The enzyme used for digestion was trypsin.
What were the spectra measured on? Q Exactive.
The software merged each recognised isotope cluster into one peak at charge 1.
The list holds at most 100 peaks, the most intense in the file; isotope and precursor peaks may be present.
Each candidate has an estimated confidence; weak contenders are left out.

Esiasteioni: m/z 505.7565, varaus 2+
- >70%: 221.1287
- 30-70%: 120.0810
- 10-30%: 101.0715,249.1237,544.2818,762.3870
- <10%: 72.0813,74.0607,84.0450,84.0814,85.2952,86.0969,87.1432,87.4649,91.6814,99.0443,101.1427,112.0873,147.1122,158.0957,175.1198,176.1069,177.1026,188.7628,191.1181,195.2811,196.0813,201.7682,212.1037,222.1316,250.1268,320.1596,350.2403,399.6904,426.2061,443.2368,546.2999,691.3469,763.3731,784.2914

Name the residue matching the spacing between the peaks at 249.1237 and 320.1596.
Spacing 71.0359 -> alanine (A), residue mass 71.0371.

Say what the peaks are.
175.1198 y1, 443.2368 y4, 544.2818 y5, 691.3469 y6, 762.3870 y7, 249.1237 b2, 320.1596 b3, 426.2061 y4-17, 74.0607 a1, 221.1287 a2, 212.1037 int. PN, 112.0873 imm. R-17, 120.0810 imm. F, 222.1316 a2+i, 250.1268 b2+i

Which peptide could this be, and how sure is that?
TFAFTGPNR
Probability: 99%

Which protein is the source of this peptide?
NADH dehydrogenase [ubiquinone] 1 alpha subcomplex subunit 9, mitochondrial (Ndufa9, Q9DC69), residues 262 to 270.

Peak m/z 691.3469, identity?
At m/z 691.3469 the ion is y6, which denotes the last 6 residues (FTGPNR), charge 1+.